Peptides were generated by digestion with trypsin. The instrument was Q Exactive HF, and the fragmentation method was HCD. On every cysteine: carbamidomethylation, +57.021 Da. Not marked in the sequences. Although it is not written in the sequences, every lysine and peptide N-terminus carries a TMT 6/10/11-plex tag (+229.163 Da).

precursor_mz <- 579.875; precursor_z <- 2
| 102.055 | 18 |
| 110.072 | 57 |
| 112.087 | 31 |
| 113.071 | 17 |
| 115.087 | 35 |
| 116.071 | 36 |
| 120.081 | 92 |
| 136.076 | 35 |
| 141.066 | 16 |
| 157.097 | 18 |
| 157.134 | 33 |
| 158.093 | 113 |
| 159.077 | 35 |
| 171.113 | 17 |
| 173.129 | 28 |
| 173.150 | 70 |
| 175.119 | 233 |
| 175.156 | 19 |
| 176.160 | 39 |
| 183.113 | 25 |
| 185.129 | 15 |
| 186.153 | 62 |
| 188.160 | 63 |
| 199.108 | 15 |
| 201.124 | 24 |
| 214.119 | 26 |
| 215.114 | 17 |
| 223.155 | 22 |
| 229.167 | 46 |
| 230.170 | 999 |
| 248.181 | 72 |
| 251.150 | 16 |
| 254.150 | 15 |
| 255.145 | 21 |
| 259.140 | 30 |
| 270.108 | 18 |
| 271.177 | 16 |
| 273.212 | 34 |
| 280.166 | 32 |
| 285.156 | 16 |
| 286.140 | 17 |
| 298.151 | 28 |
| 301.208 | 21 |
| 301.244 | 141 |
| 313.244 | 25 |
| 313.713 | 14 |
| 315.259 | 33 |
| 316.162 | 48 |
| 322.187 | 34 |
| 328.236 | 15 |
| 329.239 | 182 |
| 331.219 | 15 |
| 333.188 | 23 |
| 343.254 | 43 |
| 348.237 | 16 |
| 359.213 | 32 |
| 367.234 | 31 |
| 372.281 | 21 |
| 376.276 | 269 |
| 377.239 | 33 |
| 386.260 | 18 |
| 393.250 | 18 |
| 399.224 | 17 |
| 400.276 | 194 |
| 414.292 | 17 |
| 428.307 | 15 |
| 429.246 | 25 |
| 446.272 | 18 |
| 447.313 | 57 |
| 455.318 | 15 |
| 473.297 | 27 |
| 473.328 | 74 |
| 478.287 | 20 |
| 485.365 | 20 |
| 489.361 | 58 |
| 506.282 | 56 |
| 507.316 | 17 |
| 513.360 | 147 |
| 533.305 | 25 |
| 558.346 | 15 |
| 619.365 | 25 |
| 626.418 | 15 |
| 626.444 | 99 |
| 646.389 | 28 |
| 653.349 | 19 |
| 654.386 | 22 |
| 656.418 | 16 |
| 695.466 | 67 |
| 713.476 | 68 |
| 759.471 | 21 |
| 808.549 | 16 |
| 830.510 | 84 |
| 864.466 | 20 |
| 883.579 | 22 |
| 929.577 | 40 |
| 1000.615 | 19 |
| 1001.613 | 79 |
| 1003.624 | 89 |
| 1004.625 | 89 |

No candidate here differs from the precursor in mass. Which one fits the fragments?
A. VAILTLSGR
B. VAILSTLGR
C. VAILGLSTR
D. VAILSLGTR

The answer is VAILSLGTR, option D.

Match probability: 0.99
What each peak is: 230.170 (intact tag), 175.119 (y1), 400.276 (b2), 329.239 (b1), 513.360 (b3), 301.244 (a1), 158.093 (y1-NH3), 626.444 (b4), 830.510 (y8), 713.476 (b5), 695.466 (b5-H2O), 316.162 (y3-NH3), 112.087 (R-NH3 immonium), 259.140 (y2-NH3), 646.389 (y6), 533.305 (y5), 429.246 (y4-NH3), 333.188 (y3), 883.579 (b7), 759.471 (y7), 372.281 (a2), 485.365 (a3), 446.272 (y4), 808.549 (b6-H2O)